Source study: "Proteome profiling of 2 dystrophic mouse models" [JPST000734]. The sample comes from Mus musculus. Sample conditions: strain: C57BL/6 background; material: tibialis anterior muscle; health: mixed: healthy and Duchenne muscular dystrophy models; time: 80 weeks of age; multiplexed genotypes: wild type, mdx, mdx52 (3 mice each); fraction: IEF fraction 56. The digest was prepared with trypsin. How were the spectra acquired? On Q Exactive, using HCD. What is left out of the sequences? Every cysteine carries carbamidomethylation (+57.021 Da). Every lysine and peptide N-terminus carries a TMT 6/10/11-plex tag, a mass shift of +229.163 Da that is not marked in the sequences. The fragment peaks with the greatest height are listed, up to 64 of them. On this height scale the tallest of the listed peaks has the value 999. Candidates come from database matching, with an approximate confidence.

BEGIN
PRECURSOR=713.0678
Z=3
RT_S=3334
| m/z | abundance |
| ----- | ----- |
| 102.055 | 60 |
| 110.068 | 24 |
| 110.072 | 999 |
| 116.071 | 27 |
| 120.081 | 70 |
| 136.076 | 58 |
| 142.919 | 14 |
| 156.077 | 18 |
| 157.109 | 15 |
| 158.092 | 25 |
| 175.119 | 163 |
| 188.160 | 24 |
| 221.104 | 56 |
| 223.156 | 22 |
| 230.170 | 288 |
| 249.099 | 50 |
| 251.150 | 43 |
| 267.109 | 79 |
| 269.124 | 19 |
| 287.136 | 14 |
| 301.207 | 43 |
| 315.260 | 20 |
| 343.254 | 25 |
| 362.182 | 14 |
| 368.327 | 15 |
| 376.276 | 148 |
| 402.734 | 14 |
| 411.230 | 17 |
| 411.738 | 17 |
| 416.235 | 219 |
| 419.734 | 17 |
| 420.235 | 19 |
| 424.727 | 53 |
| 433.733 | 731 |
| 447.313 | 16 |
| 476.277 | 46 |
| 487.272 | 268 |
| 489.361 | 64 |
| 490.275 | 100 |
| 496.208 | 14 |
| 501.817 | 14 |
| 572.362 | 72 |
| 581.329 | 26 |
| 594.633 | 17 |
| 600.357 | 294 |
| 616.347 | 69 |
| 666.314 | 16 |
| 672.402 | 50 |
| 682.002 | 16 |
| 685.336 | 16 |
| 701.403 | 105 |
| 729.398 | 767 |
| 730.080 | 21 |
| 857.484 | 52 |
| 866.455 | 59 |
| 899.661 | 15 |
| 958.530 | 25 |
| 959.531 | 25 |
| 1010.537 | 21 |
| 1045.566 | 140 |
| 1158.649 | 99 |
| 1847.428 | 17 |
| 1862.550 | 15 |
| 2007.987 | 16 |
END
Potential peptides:
  ADALEHLLSTGQGVVLER	almost certain, 99%
Mods: only the fixed ones
Calculated mass: 2136.1742 Da
Error: +3.5 ppm
Share of listed intensity explained: 83%
Backbone bonds with an ion: 12 of 17
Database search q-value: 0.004
From protein: NADH dehydrogenase [ubiquinone] 1 alpha subcomplex subunit 10, mitochondrial (Ndufa10, Q99LC3)
Specificity: one end was not made by the enzyme
Order not shown by the fragments: G11-Q12, G13-E17
Peaks accounted for: 175.119 y1, 672.402 y6, 857.484 y8, 958.530 y9, 1045.566 y10, 1158.649 y11, 301.207 b1, 416.235 b2, 487.272 b3, 600.357 b4, 729.398 b5, 866.455 b6, 433.733 b6²⁺, 490.275 b7²⁺, 157.109 y1-H2O, 158.092 y1-NH3, 287.136 y2-NH3, 424.727 b6-H2O²⁺, 581.329 b9-H2O²⁺, 572.362 a4, 701.403 a5, 223.156 int(HL-CO), 249.099 int(EH-H2O), 251.150 int(HL), 267.109 int(EH), 102.055 imm(E), 110.072 imm(H), 230.170 tag ion, 959.531 y9 isotope